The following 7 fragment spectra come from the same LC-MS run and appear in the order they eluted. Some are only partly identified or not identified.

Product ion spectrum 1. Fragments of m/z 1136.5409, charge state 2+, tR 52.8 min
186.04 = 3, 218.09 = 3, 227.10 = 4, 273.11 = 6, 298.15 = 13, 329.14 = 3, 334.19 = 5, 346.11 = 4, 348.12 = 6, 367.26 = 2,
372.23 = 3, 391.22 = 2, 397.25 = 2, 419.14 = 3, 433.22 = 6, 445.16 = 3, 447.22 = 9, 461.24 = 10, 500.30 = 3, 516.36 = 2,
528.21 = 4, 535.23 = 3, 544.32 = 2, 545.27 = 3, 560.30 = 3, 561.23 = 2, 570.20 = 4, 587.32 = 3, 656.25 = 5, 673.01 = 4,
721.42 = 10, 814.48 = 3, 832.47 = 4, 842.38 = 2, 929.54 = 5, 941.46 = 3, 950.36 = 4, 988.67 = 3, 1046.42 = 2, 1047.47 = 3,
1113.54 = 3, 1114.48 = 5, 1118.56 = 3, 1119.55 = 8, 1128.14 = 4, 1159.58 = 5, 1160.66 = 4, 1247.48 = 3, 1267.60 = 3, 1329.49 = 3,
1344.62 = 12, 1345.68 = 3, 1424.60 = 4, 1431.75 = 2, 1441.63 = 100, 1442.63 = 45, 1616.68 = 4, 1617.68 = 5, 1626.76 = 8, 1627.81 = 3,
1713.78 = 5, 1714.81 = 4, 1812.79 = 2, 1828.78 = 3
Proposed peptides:
- NYLHQWTCLPDQNDVVQAK (confidence 0.90)
Cleavages seen: 10 of 18
Interpreted peaks: 1617.68 [y14 isotope], 1159.58 [b9], 656.25 [b5], 1160.66 [b9 isotope], 528.21 [b4], 1616.68 [y14], 346.11 [y3], 1113.54 [y10], 329.14 [y3-NH3], 445.16 [y4], 500.30 [a4], 814.48 [a6], 218.09 [y2], 941.46 [y16^2], 391.22 [b3], 1046.42 [b8], 544.32 [y5], 842.38 [b6]

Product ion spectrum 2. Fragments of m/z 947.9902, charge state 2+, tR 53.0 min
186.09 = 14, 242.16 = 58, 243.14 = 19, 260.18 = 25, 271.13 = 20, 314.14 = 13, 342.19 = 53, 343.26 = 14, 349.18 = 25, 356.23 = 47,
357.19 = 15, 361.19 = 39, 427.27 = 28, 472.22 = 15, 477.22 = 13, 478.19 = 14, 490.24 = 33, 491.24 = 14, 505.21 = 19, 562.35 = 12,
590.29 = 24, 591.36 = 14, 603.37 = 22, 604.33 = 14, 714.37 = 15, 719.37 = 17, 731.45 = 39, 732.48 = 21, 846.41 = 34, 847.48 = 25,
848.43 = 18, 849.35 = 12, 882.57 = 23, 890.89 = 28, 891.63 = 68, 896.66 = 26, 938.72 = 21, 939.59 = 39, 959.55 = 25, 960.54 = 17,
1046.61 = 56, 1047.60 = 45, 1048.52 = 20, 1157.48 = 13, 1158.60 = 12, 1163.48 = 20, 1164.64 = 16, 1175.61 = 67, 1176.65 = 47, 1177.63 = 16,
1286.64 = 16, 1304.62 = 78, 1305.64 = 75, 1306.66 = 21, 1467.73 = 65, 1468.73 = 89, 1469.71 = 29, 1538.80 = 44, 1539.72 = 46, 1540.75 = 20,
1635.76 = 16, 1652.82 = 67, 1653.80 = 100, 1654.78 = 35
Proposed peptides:
- IKNAYEESLDQLETLK via the M+1 peak (confidence 0.85)
- another sequence or form (confidence 0.15)
Cleavages seen: 14 of 15
Interpreted peaks: 1304.62 [y11], 1305.64 [y11 isotope], 1175.61 [y10], 1652.82 [y14], 1467.73 [y12], 242.16 [b2], 1046.61 [y9], 1176.65 [y10 isotope], 356.23 [b3], 1539.72 [y13 isotope], 1047.60 [y9 isotope], 1538.80 [y13], 731.45 [y6], 361.19 [y3], 846.41 [y7], 490.24 [y4], 427.27 [b4], 890.89 [y15^2], 959.55 [y8], 260.18 [y2], 590.29 [b5], 603.37 [y5], 938.72 [p-H2O^2], 732.48 [y6 isotope], 1163.48 [b10], 848.43 [b7], 719.37 [b6], 960.54 [y8 isotope], 1286.64 [y11-H2O], 1164.64 [b10 isotope], 1635.76 [y14-NH3], 714.37 [y6-NH3], 357.19 [b3 isotope], 491.24 [y4 isotope], 562.35 [a5], 849.35 [b7 isotope]

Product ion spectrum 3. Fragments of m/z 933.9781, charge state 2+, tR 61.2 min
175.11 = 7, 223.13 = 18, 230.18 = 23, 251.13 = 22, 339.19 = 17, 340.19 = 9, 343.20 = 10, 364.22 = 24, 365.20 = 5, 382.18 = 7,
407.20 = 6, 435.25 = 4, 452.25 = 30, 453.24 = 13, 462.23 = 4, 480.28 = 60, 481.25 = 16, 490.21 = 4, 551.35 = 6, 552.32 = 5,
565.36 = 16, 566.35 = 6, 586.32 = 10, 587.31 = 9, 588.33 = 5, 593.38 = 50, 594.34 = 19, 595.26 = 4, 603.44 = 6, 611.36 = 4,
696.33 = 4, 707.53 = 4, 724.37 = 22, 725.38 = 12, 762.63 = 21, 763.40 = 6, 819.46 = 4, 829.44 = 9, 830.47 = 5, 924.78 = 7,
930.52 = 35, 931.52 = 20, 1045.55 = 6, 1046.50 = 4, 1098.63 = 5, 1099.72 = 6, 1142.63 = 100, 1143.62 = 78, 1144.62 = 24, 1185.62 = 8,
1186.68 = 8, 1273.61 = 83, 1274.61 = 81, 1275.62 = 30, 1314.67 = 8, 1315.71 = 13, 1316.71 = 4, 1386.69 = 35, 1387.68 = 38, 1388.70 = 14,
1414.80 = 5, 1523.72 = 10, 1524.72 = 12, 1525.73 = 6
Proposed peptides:
- TQIHIMPDTPEIMLAR via the M+1 peak (confidence 0.35)
- another sequence or form (confidence 0.65)
Interpreted peaks: 1142.63 [y10], 1273.61 [y11], 1274.61 [y11 isotope], 1143.62 [y10 isotope], 480.28 [b4], 593.38 [b5], 1386.69 [y12], 930.52 [y8], 452.25 [a4], 230.18 [b2], 724.37 [b6], 762.63 [y13^2], 931.52 [y8 isotope], 594.34 [b5 isotope], 565.36 [a5], 481.25 [b4 isotope], 725.38 [b6 isotope], 1524.72 [y13 isotope], 586.32 [y5-NH3], 1523.72 [y13], 343.20 [b3], 829.44 [y7], 175.11 [y1], 603.44 [y5], 1045.55 [y9], 830.47 [y7 isotope], 1046.50 [y9 isotope], 462.23 [b4-H2O], 696.33 [a6], 490.21 [y4]

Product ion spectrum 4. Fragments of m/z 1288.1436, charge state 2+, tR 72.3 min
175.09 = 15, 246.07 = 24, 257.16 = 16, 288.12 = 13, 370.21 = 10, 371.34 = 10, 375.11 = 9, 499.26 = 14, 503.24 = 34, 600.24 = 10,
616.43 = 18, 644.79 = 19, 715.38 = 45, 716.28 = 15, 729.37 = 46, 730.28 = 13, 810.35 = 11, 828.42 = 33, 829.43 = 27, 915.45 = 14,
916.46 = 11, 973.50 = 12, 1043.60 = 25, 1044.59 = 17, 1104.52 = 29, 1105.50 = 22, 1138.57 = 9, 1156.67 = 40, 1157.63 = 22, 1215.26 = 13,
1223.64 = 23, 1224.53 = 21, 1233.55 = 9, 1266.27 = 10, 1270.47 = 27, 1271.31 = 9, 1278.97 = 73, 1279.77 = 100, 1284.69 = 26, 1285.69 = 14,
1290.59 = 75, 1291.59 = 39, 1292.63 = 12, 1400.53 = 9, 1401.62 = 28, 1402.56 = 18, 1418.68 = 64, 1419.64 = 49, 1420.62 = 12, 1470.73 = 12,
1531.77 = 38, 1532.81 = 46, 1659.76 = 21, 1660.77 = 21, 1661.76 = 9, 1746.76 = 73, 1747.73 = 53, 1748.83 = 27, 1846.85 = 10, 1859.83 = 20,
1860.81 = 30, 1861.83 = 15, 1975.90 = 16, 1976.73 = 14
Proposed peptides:
- KKLETDISQIQGEMEDIIQEAR via the M+1 peak (confidence 0.40)
- KKLETDISQIQ[+0.9840]GEMEDIIQEAR (confidence 0.25)
- KKLETDISQ[+0.9840]IQGEMEDIIQEAR (confidence 0.20)
- another sequence or form (confidence 0.15)
Interpreted peaks for the leading candidate: 1290.59 [y11], 1278.97 [p-H2O^2], 1746.76 [y15], 1418.68 [y12], 1747.73 [y15 isotope], 1419.64 [y12 isotope], 729.37 [y6], 715.38 [b6], 1156.67 [b10], 1291.59 [y11 isotope], 1531.77 [y13], 503.24 [y4], 828.42 [b7], 1104.52 [y9], 1401.62 [y12-NH3], 1284.69 [b11], 1043.60 [b9], 246.07 [y2], 1223.64 [y21^2], 1105.50 [y9 isotope], 1157.63 [b10 isotope], 1659.76 [y14], 1660.77 [y14 isotope], 1859.83 [y16], 616.43 [y5], 1402.56 [y12-NH3 isotope], 1044.59 [b9 isotope], 257.16 [b2], 716.28 [b6 isotope], 175.09 [y1], 1285.69 [b11 isotope], 915.45 [b8], 499.26 [b4], 730.28 [y6 isotope], 973.50 [y8], 1470.73 [b13], 810.35 [b7-H2O], 600.24 [b5], 370.21 [b3], 1233.55 [y10], 1138.57 [b10-H2O], 375.11 [y3]

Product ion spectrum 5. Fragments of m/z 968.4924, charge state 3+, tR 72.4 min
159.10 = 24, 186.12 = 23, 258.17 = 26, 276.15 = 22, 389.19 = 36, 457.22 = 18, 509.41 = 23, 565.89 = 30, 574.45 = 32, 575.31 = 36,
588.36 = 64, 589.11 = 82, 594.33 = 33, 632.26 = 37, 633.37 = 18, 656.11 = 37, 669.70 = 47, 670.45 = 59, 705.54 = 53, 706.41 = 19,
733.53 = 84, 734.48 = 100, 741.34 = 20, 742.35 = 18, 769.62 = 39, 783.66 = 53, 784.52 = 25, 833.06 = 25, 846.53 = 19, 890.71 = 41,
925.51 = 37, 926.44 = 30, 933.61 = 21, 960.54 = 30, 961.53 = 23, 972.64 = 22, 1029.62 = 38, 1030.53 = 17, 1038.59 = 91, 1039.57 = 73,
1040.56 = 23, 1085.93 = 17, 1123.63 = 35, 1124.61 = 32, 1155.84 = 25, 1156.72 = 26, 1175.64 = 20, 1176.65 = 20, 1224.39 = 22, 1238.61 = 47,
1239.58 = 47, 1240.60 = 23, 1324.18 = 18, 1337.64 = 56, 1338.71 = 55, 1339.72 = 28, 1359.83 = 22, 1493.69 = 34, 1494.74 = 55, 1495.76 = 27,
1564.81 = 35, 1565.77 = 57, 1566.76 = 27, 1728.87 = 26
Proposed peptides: no confident match

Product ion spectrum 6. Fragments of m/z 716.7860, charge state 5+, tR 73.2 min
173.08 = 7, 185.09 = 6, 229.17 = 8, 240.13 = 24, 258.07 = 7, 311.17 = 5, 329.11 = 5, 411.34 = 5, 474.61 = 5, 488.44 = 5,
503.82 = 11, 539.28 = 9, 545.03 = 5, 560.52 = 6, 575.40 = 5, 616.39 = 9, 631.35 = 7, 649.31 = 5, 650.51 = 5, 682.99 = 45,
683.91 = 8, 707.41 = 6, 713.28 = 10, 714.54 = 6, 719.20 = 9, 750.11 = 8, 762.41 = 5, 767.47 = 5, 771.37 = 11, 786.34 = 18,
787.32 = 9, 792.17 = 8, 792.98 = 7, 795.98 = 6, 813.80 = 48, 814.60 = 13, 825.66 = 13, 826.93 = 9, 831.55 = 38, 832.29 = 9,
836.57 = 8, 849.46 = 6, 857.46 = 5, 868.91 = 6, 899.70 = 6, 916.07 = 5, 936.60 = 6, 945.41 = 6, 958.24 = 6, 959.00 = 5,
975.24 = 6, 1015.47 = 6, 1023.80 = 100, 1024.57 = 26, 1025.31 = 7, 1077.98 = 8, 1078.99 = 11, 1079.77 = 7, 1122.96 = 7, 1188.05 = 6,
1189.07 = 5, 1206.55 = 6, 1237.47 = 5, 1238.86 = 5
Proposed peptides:
- GSLAAVAHAQ[+0.9840]SLVEAQPNVDKLVEDHLAVQSLIR (confidence 0.25)
- GSLAAVAHAQSLVEAQPN[+0.9840]VDKLVEDHLAVQSLIR (confidence 0.20)
- GSLAAVAHAQSLVEAQPNVDKLVEDHLAVQSLIR via the M+1 peak (confidence 0.20)
- GSLAAVAHAQSLVEAQ[+0.9840]PNVDKLVEDHLAVQSLIR (confidence 0.15)
- another sequence or form (confidence 0.20)
Interpreted peaks for the leading candidate: 1023.80 [y18^2], 682.99 [y18^3], 240.13 [b3-H2O], 786.34 [y7], 713.28 [p-H2O^5], 787.32 [y7 isotope], 616.39 [y5], 258.07 [b3], 975.24 [y17^2], 1206.55 [b13], 707.41 [b8], 899.70 [y8], 488.44 [y4], 329.11 [b4], 311.17 [b4-H2O], 1237.47 [y22^2]

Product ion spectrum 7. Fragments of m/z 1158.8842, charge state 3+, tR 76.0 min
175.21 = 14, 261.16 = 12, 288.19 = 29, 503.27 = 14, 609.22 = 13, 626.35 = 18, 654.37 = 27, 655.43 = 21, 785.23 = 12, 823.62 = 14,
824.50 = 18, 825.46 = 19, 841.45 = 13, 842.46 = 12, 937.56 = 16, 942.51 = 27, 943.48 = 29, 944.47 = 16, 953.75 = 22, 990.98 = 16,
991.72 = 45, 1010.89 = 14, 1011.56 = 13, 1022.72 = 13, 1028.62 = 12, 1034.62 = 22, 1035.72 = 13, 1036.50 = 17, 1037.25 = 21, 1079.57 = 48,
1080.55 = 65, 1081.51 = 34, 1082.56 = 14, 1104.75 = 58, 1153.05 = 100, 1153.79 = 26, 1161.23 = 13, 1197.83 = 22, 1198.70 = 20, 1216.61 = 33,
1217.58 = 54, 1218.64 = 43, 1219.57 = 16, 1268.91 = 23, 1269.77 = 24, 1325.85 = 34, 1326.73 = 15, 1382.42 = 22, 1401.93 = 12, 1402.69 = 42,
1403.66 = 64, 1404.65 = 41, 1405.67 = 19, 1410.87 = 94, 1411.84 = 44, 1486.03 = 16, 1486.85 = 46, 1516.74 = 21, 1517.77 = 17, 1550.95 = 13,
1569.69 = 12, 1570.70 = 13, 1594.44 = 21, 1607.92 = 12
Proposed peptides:
- YPIEH[+15.9949]GIITNWDDMEKIWHHTFYN[+0.9840]ELR (confidence 0.40)
- YPIEHGIITNW[+15.9949]DDMEKIWHHTFYN[+0.9840]ELR (confidence 0.25)
- YPIEHGIITNWDDM[+15.9949]EKIWHHTFYN[+0.9840]ELR (confidence 0.20)
The peaks do not settle the modification site.
Interpreted peaks for the leading candidate: 1153.05 [p-H2O^3], 1080.55 [y8], 1403.66 [y10], 1104.75 [y26^3], 1217.58 [y9], 1486.85 [y23^2], 991.72 [y23^3], 1218.64 [y9 isotope], 1404.65 [y10 isotope], 1081.51 [y8 isotope], 943.48 [y7], 288.19 [y2], 1268.91 [y19^2], 1034.62 [y24^3], 1594.44 [b25^2], 1516.74 [y11], 825.46 [y6-NH3], 824.50 [y6-H2O], 1517.77 [y11 isotope], 1036.50 [b17^2], 944.47 [y7 isotope], 175.21 [y1], 1010.89 [y15^2], 503.27 [b4], 1161.23 [y17^2], 609.22 [y9^2], 1607.92 [y25^2], 261.16 [b2]

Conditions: organism=Homo sapiens. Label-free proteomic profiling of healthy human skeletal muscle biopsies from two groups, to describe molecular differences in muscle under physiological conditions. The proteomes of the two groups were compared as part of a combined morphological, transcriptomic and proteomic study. Sample details: material: skeletal muscle biopsy; clinical group: healthy (no neuromuscular disorder); extract: whole tissue protein lysate, tryptic digest. Proteins were digested with trypsin. The instrument in this experiment was Orbitrap Fusion Lumos; ions were fragmented by HCD. Fragment masses are of low resolution, good to about 0.5 m/z.